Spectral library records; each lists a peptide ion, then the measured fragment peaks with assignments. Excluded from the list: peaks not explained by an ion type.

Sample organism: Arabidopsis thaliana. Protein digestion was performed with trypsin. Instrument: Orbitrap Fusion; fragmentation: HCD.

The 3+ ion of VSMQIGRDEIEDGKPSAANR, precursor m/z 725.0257
186.124|10 [GK internal]
187.107|4 [b_2]
300.137|4 [b_3-H2O]
308.165|9 [y_6++]
372.214|5 [y_7++]
458.235|4 [y_9++]
508.747|4 [b_9++]
598.305|5 [b_6-H2O]
615.322|100 [y_6]
692.340|5 [y_13-H2O++]
719.357|8 [prec-NH3+++]
800.440|11 [y_8]
807.895|7 [y_15++]
915.458|6 [y_9]
928.456|8 [y_17++]
1016.480|9 [b_9]
1037.500|6 [y_19++]
1038.006|14 [y_19++ M+1]
1044.512|6 [y_10]
1129.566|6 [b_10]
1258.631|6 [b_11]
1373.649|13 [b_12]
1430.675|9 [b_13]
Reliability: high

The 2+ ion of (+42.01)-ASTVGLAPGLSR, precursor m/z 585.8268
86.096|4 [immonium L/I]
114.055|3 [b_1]
155.081|1 [PG internal]
173.128|2 [TV-CO internal]
175.119|3 [y_1]
183.077|2 [b_2-H2O]
201.087|2 [b_2]
201.122|2 [TV internal]
258.145|2 [TVG internal]
262.151|2 [y_2]
268.166|1 [PGL internal]
284.124|44 [b_3-H2O]
302.134|10 [b_3]
345.178|2 [STVG internal]
355.200|1 [PGLS internal]
373.210|2 [a_4]
383.192|18 [b_4-H2O]
401.203|8 [b_4]
440.211|4 [b_5-H2O]
458.224|17 [b_5]
511.296|1 [y_5-H2O]
512.282|5 [y_5-NH3]
529.308|42 [y_5]
571.306|2 [b_6]
583.323|1 [y_6-NH3]
600.345|31 [y_6]
713.429|14 [y_7]
753.428|1 [y_8-NH3]
770.450|100 [y_8]
869.517|16 [y_9]
970.566|1 [y_10]
Reliability: high

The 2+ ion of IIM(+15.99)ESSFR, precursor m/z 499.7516
86.096|100 [immonium L/I]
175.119|12 [y_1]
199.180|69 [a_2]
227.175|15 [b_2]
261.127|4 [IM(+15.99) internal]
277.085|5 [M(+15.99)E internal]
305.161|3 [y_2-NH3]
354.669|9 [y_6-CH4SO++]
374.210|3 [b_3]
378.155|3 [y_6-NH3++]
386.669|12 [y_6++]
409.220|5 [y_3]
411.212|17 [y_7-CH4SO++]
443.212|12 [y_7++]
467.755|6 [prec-CH4SO++]
496.251|24 [y_4]
607.285|4 [y_5-H2O]
625.294|46 [y_5]
708.330|79 [y_6-CH4SO]
772.328|68 [y_6]
821.415|14 [y_7-CH4SO]
885.408|13 [y_7]
Reliability: high

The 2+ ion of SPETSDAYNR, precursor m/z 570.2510
157.100|100 [a_2]
185.095|96 [b_2]
314.138|35 [b_3]
523.267|72 [y_4]
638.299|36 [y_5]
725.328|63 [y_6]
826.368|57 [y_7]
Reliability: high

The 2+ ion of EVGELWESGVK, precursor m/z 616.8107
86.096|13 [immonium L/I]
102.055|20 [a_1]
129.102|9 [y_1-H2O]
130.086|7 [y_1-NH3]
147.113|12 [y_1]
159.077|7 [GE-CO internal]
159.092|12 [immonium W]
187.071|74 [GE internal]
201.123|100 [a_2]
211.108|24 [b_2-H2O]
215.140|5 [EL-CO internal]
229.118|16 [b_2]
243.134|8 [EL internal]
268.129|5 [b_3-H2O]
286.138|7 [b_3]
300.157|13 [GEL internal]
303.203|13 [y_3]
316.128|6 [WE internal]
390.235|47 [y_4]
397.173|21 [b_4-H2O]
409.726|3 [y_7++]
501.266|9 [y_5-H2O]
510.258|4 [b_5-H2O]
519.278|46 [y_5]
696.336|6 [b_6-H2O]
705.356|92 [y_6]
818.441|77 [y_7]
947.485|12 [y_8]
986.495|6 [y_9-H2O]
1004.504|96 [y_9]
Reliability: high

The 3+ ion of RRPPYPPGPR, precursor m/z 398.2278
112.087|13 [immonium R-NH3]
136.075|16 [immonium Y]
157.109|9 [b_2++]
158.091|8 [y_1-NH3]
175.118|24 [y_1]
195.112|8 [PP internal]
197.120|33 [b_3-NH3++]
245.649|7 [b_4-NH3++]
254.160|24 [b_4++]
255.145|18 [y_2-NH3]
262.152|36 [y_5++]
296.182|49 [b_2-NH3]
329.192|12 [y_3]
335.691|31 [b_5++]
384.219|24 [b_6++]
392.556|16 [prec-NH3+++]
393.234|23 [b_3-NH3]
409.219|13 [y_4-NH3]
426.245|100 [y_4]
432.228|8 [y_8-NH3++]
461.255|54 [b_8++]
518.786|15 [y_9++]
523.297|91 [y_5]
653.351|42 [b_5-NH3]
880.458|20 [y_8]
Reliability: high